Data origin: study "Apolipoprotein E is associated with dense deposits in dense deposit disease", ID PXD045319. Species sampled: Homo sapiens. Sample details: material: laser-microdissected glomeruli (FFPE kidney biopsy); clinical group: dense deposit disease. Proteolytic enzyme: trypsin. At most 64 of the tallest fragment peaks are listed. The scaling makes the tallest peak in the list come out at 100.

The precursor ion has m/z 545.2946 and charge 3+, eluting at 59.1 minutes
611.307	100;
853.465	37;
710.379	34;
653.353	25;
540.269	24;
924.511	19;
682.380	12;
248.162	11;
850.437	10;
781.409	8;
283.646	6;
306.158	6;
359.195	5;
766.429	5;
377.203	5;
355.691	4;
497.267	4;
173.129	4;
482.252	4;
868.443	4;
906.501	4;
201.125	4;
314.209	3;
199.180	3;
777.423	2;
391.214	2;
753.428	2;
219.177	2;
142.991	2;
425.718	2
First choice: [Carbamidomethyl]-RPWNVASLIYETK - 0.70
Precursor neutral mass: 1632.862 Da
What each peak is: 248.162 is y2 | 377.203 is y3 | 540.269 is y4 | 653.353 is y5 | 766.429 is y6 | 853.465 is y7 | 924.511 is y8 | 497.267 is b3 | 611.307 is b4 | 306.158 is b4^2 | 710.379 is b5 | 355.691 is b5^2 | 781.409 is b6 | 391.214 is b6^2 | 868.443 is b7 | 359.195 is y3-H2O | 906.501 is y8-H2O | 850.437 is b7-H2O | 425.718 is b7-H2O^2 | 482.252 is b8-H2O^2 | 682.380 is a5 | 173.129 is SL-CO internal | 201.125 is SL internal | 314.209 is SLI internal